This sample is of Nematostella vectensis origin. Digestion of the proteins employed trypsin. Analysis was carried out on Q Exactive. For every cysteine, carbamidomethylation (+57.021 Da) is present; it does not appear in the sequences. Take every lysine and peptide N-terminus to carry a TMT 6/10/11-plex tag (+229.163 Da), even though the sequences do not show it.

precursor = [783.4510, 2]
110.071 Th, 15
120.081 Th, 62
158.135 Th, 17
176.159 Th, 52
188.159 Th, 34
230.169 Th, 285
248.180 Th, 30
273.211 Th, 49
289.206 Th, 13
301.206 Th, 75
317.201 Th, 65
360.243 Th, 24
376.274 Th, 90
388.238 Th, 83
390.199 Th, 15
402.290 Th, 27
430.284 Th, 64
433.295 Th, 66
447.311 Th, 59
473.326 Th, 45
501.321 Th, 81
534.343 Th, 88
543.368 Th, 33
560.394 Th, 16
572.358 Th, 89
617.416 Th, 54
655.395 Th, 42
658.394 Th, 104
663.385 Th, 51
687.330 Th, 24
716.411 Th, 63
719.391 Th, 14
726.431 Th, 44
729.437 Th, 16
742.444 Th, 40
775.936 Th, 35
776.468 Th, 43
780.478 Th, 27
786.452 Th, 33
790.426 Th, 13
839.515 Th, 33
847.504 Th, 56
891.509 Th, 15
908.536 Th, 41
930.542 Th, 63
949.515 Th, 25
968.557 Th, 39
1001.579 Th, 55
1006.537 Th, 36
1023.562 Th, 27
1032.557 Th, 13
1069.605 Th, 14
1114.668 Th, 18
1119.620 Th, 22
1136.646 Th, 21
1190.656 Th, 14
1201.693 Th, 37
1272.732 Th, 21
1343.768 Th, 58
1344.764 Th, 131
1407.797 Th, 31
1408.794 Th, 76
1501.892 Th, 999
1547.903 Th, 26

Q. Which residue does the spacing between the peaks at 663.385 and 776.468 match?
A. The difference is 113.083, which corresponds to leucine or isoleucine (L/I), residue mass 113.084.

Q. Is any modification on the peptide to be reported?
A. Yes, it has oxidation on M5.

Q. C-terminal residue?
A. K = lysine.

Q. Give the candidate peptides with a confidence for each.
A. ASLAM[Oxidation]ALETGK (99%)

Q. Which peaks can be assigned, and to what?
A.
- y1, 376.274
- y2, 433.295
- y3, 534.343
- y4, 663.385
- y5, 776.468
- y6, 847.504
- b1, 301.206
- b2, 388.238
- b3, 501.321
- b4, 572.358
- b5, 719.391
- b6, 790.426
- b8, 1032.557
- y7-CH4SO, 930.542
- y8-CH4SO, 1001.579
- y9-CH4SO, 1114.668
- y10-CH4SO, 1201.693
- b5-CH4SO, 655.395
- b6-CH4SO, 726.431
- b7-CH4SO, 839.515
- b8-CH4SO, 968.557
- b9-CH4SO, 1069.605
- a1, 273.211
- a2, 360.243
- a3, 473.326
- tag ion, 230.169

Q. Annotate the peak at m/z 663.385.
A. For m/z 663.385, the assignment is y4: the last 4 residues (ETGK), charge 1+.

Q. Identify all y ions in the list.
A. y1, y2, y3, y4, y5 and y6.

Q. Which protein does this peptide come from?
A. VWFA domain-containing protein (NEMVEDRAFT_v1g207953, A7S7E3), residues 7649 to 7659.

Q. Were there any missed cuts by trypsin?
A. Zero.